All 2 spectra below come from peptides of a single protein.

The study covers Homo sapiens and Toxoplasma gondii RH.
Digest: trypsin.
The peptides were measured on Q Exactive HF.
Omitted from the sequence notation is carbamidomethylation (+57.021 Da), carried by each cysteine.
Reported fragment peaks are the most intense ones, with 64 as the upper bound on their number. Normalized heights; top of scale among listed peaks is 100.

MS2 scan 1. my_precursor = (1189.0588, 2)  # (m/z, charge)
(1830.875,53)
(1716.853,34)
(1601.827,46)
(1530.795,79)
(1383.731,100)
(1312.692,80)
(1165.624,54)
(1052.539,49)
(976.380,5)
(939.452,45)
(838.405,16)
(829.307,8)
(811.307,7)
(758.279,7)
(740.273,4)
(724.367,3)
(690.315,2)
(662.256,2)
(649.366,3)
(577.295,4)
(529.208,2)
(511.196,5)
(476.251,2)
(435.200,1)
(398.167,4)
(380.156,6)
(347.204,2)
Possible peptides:
1. EGAGTMNDAFAFLLTNFTEATR 99%
Fragment assignments: 347.204: y3, 476.251: y4, 577.295: y5, 724.367: y6, 838.405: y7, 939.452: y8, 1052.539: y9, 1165.624: y10, 1312.692: y11, 1383.731: y12, 1530.795: y13, 1601.827: y14, 1716.853: y15, 398.167: b5-H2O, 529.208: b6-H2O, 758.279: b8-H2O, 829.307: b9-H2O, 976.380: b10-H2O

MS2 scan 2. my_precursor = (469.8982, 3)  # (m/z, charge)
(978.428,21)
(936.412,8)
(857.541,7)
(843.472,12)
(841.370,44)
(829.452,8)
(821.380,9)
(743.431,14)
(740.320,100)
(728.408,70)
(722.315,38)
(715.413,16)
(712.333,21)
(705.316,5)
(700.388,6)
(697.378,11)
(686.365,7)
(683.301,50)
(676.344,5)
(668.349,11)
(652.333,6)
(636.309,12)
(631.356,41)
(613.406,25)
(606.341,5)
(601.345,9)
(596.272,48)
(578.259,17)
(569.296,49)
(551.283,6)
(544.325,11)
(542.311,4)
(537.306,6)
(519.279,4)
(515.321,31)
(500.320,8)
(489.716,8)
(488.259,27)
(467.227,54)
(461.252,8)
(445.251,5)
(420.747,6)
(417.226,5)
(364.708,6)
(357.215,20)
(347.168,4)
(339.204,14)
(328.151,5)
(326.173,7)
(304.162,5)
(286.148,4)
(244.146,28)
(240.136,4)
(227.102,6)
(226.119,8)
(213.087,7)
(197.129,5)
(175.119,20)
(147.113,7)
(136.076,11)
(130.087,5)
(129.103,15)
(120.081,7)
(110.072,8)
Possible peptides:
1. DKLPDVGSEYER 99%
Fragment assignments: 175.119: y1, 304.162: y2, 467.227: y3, 596.272: y4, 683.301: y5, 740.320: y6, 357.215: b3, 569.296: b5, 286.148: y2-H2O, 578.259: y4-H2O, 722.315: y6-H2O, 821.380: y7-H2O, 936.412: y8-H2O, 226.119: b2-H2O, 227.102: b2-NH3, 339.204: b3-H2O, 551.283: b5-H2O, 326.173: b6-NH3 2+, 213.087: int PD, 136.076: immonium Y

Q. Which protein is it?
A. Vacuolar protein sorting-associated protein 35 (BN1205_102760, B6KFQ5, Toxoplasma gondii).

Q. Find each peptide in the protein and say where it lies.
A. DKLPDVGSEYER (154-165), EGAGTMNDAFAFLLTNFTEATR (166-187).

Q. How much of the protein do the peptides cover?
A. Of 852 residues, they cover 34 (4%).